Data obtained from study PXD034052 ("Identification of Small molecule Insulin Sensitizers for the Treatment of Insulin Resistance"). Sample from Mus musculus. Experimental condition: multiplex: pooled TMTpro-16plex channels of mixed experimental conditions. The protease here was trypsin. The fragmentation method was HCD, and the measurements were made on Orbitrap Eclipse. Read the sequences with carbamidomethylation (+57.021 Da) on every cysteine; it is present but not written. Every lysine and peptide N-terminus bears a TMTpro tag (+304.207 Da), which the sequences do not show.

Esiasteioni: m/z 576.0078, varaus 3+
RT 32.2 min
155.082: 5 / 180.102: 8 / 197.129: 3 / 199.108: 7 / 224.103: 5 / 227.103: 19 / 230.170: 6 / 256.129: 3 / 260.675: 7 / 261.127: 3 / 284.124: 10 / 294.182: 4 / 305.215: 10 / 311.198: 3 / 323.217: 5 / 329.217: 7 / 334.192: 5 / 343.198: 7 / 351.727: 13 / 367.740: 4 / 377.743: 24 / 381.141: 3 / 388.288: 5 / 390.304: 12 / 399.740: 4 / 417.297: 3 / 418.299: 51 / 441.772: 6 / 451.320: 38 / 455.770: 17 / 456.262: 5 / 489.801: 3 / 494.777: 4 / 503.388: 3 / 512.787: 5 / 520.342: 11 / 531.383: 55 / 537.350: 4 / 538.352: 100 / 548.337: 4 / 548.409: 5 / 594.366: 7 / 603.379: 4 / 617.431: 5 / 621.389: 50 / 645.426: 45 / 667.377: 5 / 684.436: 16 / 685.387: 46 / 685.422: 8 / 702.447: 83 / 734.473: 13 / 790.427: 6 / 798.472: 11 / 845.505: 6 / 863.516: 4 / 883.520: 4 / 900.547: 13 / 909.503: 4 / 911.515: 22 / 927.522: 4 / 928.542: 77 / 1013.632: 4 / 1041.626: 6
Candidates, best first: {"LINGPEIM(+15.99)SK": "firm"}
Chemical formula: C64[13C]14H134N14[15N]4O22S
Error: +1.4 ppm
Matched intensity: 83%
Cleavages seen: 9 of 9
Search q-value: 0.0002
Organism: Mus musculus
Termini: one end was not made by the enzyme
Residues whose order the peaks leave open: none
Annotation: 155.082 GP internal, 199.108 PE-28 internal, 227.103 PE internal, 260.675 y2-18^2, 261.127 IM(+15.99) internal, 284.124 GPE internal, 305.215 whole tag, 311.198 y3-64^2, 334.192 y3-18^2, 343.198 y3^2, 367.740 y4-64^2, 390.304 a1, 399.740 y4^2, 418.299 b1, 451.320 y1, 503.388 a2, 512.787 y6^2, 520.342 y2-18, 531.383 b2, 538.352 y2, 617.431 a3, 621.389 y3-64, 645.426 b3, 667.377 y3-18, 684.436 b4-18, 685.387 y3, 685.422 b4-17, 702.447 b4, 734.473 y4-64, 798.472 y4, 863.516 y5-64, 900.547 a6, 909.503 y5-18, 911.515 b6-17, 927.522 y5, 928.542 b6, 1013.632 a7, 1041.626 b7